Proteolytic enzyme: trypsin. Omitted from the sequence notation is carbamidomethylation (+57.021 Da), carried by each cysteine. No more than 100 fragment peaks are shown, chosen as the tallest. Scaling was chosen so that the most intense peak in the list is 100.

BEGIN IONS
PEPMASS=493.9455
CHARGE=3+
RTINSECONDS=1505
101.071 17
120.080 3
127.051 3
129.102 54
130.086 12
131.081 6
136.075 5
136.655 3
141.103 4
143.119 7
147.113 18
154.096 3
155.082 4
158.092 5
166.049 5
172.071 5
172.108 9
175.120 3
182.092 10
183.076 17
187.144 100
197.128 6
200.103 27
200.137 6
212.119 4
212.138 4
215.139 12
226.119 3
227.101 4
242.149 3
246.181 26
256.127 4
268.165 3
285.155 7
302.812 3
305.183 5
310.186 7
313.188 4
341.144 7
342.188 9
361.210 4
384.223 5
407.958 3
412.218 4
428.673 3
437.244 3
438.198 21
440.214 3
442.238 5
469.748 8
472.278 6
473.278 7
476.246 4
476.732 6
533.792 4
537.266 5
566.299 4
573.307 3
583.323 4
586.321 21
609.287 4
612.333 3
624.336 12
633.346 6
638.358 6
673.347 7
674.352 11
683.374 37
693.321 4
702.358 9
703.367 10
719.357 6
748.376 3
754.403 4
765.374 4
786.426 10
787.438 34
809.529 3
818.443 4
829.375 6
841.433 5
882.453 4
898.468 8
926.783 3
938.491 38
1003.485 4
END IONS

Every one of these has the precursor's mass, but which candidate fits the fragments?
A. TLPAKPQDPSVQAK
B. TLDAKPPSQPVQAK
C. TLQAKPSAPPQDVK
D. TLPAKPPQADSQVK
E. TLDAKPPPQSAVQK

C (TLQAKPSAPPQDVK). For the b and y ions, the match counts are 3 for A, 5 for B, 13 for C, 4 for D and 3 for E.

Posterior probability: 99%
Assignments:
187.14 → a2
129.10 → y1-H2O
938.49 → y9
683.37 → y6
200.10 → QA internal
246.18 → y2
438.20 → PPQD internal
586.32 → y5
147.11 → y1
101.07 → imm Q
215.14 → b2
624.34 → y12-H2O²⁺
130.09 → y1-NH3
342.19 → y6²⁺
172.11 → QA-CO internal
469.75 → y9²⁺
341.14 → PQD internal
285.16 → y5-NH3²⁺
200.14 → AK internal
633.35 → y12²⁺
197.13 → b2-H2O
841.43 → y8
537.27 → PPQDV internal
384.22 → AKPS internal
313.19 → LQA internal
533.79 → y10²⁺
754.40 → y7
361.21 → y3
412.22 → y8-H2O²⁺
256.13 → PSA internal
440.21 → PQDV internal
242.15 → LQ internal
226.12 → PQ internal